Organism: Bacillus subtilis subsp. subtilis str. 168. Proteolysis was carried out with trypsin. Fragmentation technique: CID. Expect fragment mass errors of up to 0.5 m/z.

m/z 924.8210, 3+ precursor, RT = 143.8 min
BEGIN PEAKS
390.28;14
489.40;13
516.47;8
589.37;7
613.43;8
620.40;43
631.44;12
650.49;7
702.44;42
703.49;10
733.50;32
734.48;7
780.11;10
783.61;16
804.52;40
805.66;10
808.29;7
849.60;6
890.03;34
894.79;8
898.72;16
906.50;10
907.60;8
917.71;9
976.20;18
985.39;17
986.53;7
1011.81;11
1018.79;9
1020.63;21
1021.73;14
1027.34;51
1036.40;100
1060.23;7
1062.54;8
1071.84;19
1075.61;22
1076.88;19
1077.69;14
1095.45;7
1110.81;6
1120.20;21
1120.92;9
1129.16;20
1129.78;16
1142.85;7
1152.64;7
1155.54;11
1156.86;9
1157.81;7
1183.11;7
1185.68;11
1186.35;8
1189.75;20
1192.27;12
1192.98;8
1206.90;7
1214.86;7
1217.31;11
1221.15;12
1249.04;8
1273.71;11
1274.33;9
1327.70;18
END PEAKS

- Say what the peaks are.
  y4 (390.28); y5 (489.40); y6 (620.40); y7 (733.50); y8 (804.52); y9 (917.71); y10 (1018.79); y11 (1075.61); y12 (1189.75); y16^2 (780.11); y19^2 (894.79); y22^2 (1036.40); y23^2 (1071.84); y24^2 (1129.16); y25^2 (1185.68); b5 (516.47); b6 (631.44); b7 (702.44); b9 (898.72); b13 (1214.86); b14 (1327.70); b18^2 (849.60); b21^2 (985.39); b22^2 (1020.63); b24^2 (1142.85); b25^2 (1192.27); y22-18^2 (1027.34); y23-18^2 (1062.54); y24-18^2 (1120.20); b6-18 (613.43); b17-18^2 (783.61); b21-18^2 (976.20); b22-18^2 (1011.81); b25-18^2 (1183.11); b7+i (703.49); y7+i (734.48); y8+i (805.66)

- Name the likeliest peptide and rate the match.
  ALFALDAPVSGGDIGAQNGTLAIMVGGEK
Certainty: 0.90

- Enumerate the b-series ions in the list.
  b5, b6, b7, b9, b13, b14, b18, b21, b22, b24 and b25.

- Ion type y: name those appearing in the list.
  y4, y5, y6, y7, y8, y9, y10, y11, y12, y16, y19, y22, y23, y24 and y25.

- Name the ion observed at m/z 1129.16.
  That's y24^2 at m/z 1129.16, in other words the last 24 residues (DAPVSGGDIGAQNGTLAIMVGGEK), charge 2+.

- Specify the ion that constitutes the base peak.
  m/z 1036.40 is assigned as y22^2, that is, the last 22 residues (PVSGGDIGAQNGTLAIMVGGEK), charge 2+.